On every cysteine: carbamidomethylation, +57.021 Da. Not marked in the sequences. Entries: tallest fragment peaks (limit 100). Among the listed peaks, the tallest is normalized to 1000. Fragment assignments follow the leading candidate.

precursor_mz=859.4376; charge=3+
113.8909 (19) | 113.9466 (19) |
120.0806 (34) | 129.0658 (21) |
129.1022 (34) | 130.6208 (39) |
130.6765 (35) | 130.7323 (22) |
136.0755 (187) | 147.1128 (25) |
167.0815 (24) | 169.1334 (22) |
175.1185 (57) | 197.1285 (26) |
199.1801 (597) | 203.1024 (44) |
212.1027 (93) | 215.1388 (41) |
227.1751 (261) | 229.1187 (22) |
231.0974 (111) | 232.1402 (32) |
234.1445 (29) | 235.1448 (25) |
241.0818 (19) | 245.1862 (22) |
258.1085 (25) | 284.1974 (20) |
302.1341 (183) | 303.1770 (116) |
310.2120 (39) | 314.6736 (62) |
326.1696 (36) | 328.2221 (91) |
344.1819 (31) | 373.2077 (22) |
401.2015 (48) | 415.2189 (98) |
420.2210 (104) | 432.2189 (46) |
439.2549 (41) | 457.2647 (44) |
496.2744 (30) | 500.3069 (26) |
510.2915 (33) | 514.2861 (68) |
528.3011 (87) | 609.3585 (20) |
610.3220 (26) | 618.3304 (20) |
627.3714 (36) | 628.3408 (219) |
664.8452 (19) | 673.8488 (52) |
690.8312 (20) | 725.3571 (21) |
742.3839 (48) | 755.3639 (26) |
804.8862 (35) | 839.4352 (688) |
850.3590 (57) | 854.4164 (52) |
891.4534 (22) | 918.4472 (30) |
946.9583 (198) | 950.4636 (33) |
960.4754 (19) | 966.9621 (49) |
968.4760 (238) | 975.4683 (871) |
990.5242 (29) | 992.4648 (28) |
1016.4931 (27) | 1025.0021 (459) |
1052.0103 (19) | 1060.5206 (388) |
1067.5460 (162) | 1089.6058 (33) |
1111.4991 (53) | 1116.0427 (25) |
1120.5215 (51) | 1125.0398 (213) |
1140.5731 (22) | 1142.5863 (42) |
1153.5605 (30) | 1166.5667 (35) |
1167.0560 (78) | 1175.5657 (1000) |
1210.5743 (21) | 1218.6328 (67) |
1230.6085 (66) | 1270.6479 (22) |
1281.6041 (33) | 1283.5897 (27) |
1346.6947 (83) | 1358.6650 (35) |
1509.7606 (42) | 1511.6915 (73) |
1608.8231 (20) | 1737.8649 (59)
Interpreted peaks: 175.1185: y1 +R; 232.1402: y2 +G; 303.1770: y3 +A; 432.2189: y4 +E; 628.3408: y6 +PV; 314.6736: y6(2+); 742.3839: y7 +N; 839.4352: y8 +P; 420.2210: y8(2+); 968.4760: y9 +E; 1067.5460: y10 +V; 1230.6085: y11 +Y; 1358.6650: y12 +Q; 804.8862: y14(2+) +VE(+21.98); 854.4164: y15(2+) +V; 918.4472: y16(2+) +Q; 946.9583: y17(2+) +G; 975.4683: y18(2+) +G; 1025.0021: y19(2+) +V; 1060.5206: y20(2+) +A; 1125.0398: y21(2+) +E; 1175.5657: y22(2+) +T; 227.1751: b2 +II; 328.2221: b3 +T; 457.2647: b4 +E; 528.3011: b5 +A; 627.3714: b6 +V; 1218.6328: b12; 1346.6947: b13 +Q; 1509.7606: b14 +Y; 1608.8231: b15 +V; 1737.8649: b16 +E; 725.3571: y7-NH3; 950.4636: y9-H2O; 966.9621: y18-NH3(2+); 1016.4931: y19-NH3(2+); 1052.0103: y20-NH3(2+); 1116.0427: y21-H2O(2+); 1166.5667: y22-H2O(2+); 1167.0560: y22-NH3(2+); 310.2120: b3-H2O; 439.2549: b4-H2O; 510.2915: b5-H2O; 609.3585: b6-H2O; 199.1801: a2; 500.3069: a5; 129.0658: int. AG; 169.1334: int. PV-CO; 197.1285: int. PV; 203.1024: int. TE-CO; 212.1027: int. PN; 215.1388: int. IT; 229.1187: int. VE; 231.0974: int. TE; 258.1085: int. EAG; 302.1341: int. TEA; 326.1696: int. VEP; 344.1819: int. ITE; 401.2015: int. TEAV; 415.2189: int. ITEA; 136.0755: imm Y
Sequences that fit:
- IITEAVGGQVVEQYVEPNPVEAGR + a sodium ion in place of a proton (+21.982 Da) (site open) (high, 90%)
Taxon: Glycine max
Observed mass: 2575.291 Da

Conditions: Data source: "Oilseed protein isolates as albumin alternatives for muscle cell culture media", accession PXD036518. Proteins were proteolysed with trypsin. The measurements used Orbitrap Exploris 480 as the mass spectrometer and HCD for fragmentation.